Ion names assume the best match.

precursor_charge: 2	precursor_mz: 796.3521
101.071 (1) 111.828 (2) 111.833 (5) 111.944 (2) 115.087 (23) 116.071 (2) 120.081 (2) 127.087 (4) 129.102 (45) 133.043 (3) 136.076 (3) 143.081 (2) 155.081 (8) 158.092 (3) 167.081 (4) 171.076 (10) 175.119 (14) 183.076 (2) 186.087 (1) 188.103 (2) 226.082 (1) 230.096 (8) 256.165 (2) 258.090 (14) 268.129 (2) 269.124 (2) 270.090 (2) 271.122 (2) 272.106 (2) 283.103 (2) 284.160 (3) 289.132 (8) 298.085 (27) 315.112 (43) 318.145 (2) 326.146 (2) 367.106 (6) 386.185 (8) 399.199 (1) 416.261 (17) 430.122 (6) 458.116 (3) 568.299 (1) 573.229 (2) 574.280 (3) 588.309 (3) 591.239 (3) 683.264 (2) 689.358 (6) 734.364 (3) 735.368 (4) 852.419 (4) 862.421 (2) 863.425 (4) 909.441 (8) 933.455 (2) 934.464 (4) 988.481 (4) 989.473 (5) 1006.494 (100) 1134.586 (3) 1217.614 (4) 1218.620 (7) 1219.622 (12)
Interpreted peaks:
mz,ion
101.07,imm. Q
127.09,internal-GP-CO
133.04,imm. C(cam)
136.08,imm. Y
155.08,internal-GP
158.09,y1-NH3
175.12,y1
230.10,internal-PC[Carbamidomethyl]-CO
258.09,internal-PC[Carbamidomethyl]
270.09,a3
289.13,internal-C[Carbamidomethyl]K
298.09,b3
315.11,internal-GPC[Carbamidomethyl]
318.15,internal-PGY
386.19,internal-PC[Carbamidomethyl]K
416.26,y3
430.12,a4
458.12,b4
588.31,y5
591.24,internal-PGYTGD
683.26,b6
689.36,y6
852.42,y7
909.44,y8
988.48,y9-H2O
989.47,y9-NH3
1006.49,y9
1134.59,y10
What it could be:
#1 C[Pyro-carbamidomethyl]GPC[Carbamidomethyl]KPGYTGDQIR, 0.70
#2 other, 0.30

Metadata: Origin (species): Homo sapiens. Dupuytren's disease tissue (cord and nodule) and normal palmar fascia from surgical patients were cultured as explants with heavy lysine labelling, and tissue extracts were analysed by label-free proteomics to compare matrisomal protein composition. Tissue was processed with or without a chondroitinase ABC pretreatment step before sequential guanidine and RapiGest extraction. Recorded for this sample: material: normal palmar fascia explant tissue; clinical group: normal (carpal tunnel surgery control). Proteins were subjected to digestion with trypsin. The spectra were recorded on Q Exactive.